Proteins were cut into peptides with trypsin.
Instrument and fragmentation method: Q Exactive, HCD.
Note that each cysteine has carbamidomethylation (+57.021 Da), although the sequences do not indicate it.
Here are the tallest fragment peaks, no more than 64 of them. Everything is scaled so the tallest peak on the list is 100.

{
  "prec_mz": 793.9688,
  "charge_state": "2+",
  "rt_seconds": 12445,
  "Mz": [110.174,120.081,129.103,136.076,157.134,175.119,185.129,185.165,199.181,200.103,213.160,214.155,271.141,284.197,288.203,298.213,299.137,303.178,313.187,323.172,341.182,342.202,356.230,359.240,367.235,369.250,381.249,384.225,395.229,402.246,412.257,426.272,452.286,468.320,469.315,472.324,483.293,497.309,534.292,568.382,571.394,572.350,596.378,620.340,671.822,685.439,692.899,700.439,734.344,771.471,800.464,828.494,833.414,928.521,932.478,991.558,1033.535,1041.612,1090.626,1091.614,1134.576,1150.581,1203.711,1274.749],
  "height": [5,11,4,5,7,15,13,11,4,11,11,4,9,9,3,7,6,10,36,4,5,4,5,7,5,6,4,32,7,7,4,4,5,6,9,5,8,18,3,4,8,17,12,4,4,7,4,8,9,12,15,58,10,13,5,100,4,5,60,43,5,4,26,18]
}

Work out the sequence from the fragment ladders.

In neutral form, the 2+ precursor at m/z 793.9688 has a mass of 1585.923 Da.

y series, read from the C-terminus, starting from water plus a proton (19.018):
y1 175.119: +156.101 = R
y2 288.203: +113.084 = L/I
y3 359.240: +71.037 = A
y4 472.324: +113.084 = L/I
y5 571.394: +99.070 = V
y6 700.439: +129.045 = E
y7 771.471: +71.032 = A
y8 828.494: +57.023 = G
y9 991.558: +163.064 = Y
y10 1090.626: +99.068 = V
y11 1203.711: +113.085 = L/I
y12 1274.749: +71.038 = A
Gap from the last y ion to MH+: 312.18 = a stretch that the mass alone does not identify

The b ladder begins at 1.007 (a proton) and is read from the N-terminus:
b2 185.129: +184.122 = possibly A + L/I
b3 313.187: +128.058 = Q
b4 384.225: +71.038 = A
b5 497.309: +113.084 = L/I
b6 596.378: +99.069 = V

These singly charged ions give only part of the sequence: (184.122 Da)QALVYGAEVLALR. Leu and Ile weigh the same, so both are written L.

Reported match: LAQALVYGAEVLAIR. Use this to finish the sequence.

184.122 Da is LA, whose residues add up to 184.121.
Calculated mass 1585.919 Da; observed 1585.923 Da.

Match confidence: 0.99
Identified fragments:
- y1, 175.119
- y2, 288.203
- y3, 359.240
- y4, 472.324
- y5, 571.394
- y6, 700.439
- y7, 771.471
- y8, 828.494
- y9, 991.558
- y10, 1090.626
- y11, 1203.711
- y12, 1274.749
- b2, 185.129
- b3, 313.187
- b4, 384.225
- b5, 497.309
- b6, 596.378
- y13-H2O++, 692.899
- a2, 157.134
- a4, 356.230
- a5, 469.315
- a6, 568.382
- LV-CO internal, 185.165
- AQ internal, 200.103
- LV internal, 213.160
- AQA internal, 271.141
- ALV internal, 284.197
- LAI internal, 298.213
- EVL internal, 342.202
- QALV internal, 412.257
- imm(Y), 136.076